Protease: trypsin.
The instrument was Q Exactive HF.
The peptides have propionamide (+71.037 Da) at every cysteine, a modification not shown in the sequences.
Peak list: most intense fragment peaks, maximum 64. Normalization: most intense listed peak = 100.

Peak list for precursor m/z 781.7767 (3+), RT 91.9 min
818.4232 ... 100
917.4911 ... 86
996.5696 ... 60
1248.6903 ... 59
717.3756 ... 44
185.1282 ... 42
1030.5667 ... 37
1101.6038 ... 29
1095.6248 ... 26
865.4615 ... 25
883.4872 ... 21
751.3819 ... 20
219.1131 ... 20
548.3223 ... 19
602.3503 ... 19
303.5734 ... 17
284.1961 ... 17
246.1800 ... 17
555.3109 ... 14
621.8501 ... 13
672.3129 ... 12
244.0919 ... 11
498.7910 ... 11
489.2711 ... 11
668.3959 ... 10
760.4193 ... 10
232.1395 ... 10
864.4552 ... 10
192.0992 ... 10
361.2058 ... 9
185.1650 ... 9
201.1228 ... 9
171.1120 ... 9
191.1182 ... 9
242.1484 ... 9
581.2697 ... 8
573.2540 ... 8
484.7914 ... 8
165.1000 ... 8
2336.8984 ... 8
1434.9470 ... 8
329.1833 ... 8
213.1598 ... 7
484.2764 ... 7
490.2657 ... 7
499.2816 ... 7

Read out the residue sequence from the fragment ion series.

Precursor record: m/z 781.7767 | charge 3+ | neutral mass 2342.308 Da.

y series, read from the C-terminus, beginning at water plus a proton (19.018):
y2 246.1800: +227.1622 = tentatively K + V, order unknown
y3 361.2058: +115.0258 = D
y4 489.2711: +128.0653 = Q
y5 602.3503: +113.0792 = L/I
y6 717.3756: +115.0253 = D
y7 818.4232: +101.0476 = T
y8 917.4911: +99.0679 = V
y9 1030.5667: +113.0756 = L/I
y10 1101.6038: +71.0371 = A
y11 1248.6903: +147.0865 = F
MH+ exceeds the last y ion by 1094.63, corresponding to an unread stretch

From the N-terminus, the b series, with one proton (1.007) as its origin:
b2 185.1282: +184.1209 = tentatively A + L/I, order unknown
b3 284.1961: +99.0679 = V
b5 484.2764: +200.0803 = tentatively A + E, order unknown
b6 555.3109: +71.0345 = A
b7 668.3959: +113.0850 = L/I
b9 883.4872: +215.0913 = tentatively N + T, or Q + S, order unknown
b10 996.5696: +113.0824 = L/I
b11 1095.6248: +99.0552 = V

What the steps support is {184.1209}V{200.0803}AL{215.0913}LVFALVTDLQD{227.1622}; they leave the rest open. Mass does not tell L from I, so L stands for either.

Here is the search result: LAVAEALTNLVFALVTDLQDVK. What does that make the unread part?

Gap 184.1209 -> LA (184.121)
Gap 200.0803 -> AE (200.080)
Gap 215.0913 -> TN (215.091)
Gap 227.1622 -> VK (227.163)
The peptide's calculated mass is 2342.310 Da.

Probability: 0.99
Peak assignments:
m/z 171.1120: internal AV
m/z 185.1282: b2
m/z 185.1650: internal LV-CO
m/z 191.1182: internal FA-CO
m/z 201.1228: internal VT
m/z 213.1598: internal LV
m/z 219.1131: internal FA
m/z 242.1484: internal LQ
m/z 244.0919: internal QD
m/z 246.1800: y2
m/z 284.1961: b3
m/z 329.1833: internal LTN
m/z 361.2058: y3
m/z 484.2764: b5
m/z 489.2711: y4
m/z 555.3109: b6
m/z 602.3503: y5
m/z 668.3959: b7
m/z 717.3756: y6
m/z 818.4232: y7
m/z 883.4872: b9
m/z 917.4911: y8
m/z 996.5696: b10
m/z 1030.5667: y9
m/z 1095.6248: b11
m/z 1101.6038: y10
m/z 1248.6903: y11